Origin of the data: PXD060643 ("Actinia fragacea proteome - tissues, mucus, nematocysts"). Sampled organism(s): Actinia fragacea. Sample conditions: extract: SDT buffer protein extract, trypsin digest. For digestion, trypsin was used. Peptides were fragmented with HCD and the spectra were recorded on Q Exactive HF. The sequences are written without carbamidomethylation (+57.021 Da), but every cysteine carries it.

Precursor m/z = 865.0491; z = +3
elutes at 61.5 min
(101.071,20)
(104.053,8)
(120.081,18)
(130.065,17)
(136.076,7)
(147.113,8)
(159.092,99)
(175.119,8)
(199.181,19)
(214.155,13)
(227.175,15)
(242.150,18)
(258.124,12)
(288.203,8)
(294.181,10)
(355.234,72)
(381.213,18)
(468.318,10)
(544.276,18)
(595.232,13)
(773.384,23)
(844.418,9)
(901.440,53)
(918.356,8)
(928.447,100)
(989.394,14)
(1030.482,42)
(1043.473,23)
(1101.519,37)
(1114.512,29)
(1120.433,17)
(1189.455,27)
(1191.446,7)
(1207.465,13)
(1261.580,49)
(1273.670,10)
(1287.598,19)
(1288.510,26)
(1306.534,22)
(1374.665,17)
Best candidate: TSFENSHDAMSVWAEGATQYSFK
Est. probability: 0.99
Elemental formula: C114H161N29O39S | Theoretical neutral mass: 2592.1227 Da | Precursor error: +1.1 ppm | Cleavages seen: 14 of 22 | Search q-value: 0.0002 | Residues the ladder does not order: T1-D8, T18-Q19
Assigned peaks:
mz,ion
101.07,immonium Q
104.05,immonium M
120.08,immonium F
136.08,immonium Y
147.11,y1
159.09,immonium W
258.12,int. WA
294.18,y2
381.21,y3
544.28,y4
595.23,b11-H2O(2+)
773.38,y6
844.42,y7
901.44,y8
918.36,b8
989.39,b9
1030.48,y9
1101.52,y10
1120.43,b10
1189.46,b11-H2O
1207.47,b11
1287.60,y11
1306.53,b12
Probable second peptide in the scan: LIQIFADPNNDAELR [z=2] - y1 175.12, b2 227.18, y2 288.20, b3 355.23, b4 468.32, y8 928.45, y9 1043.47, y10 1114.51, y11 1261.58, y12 1374.67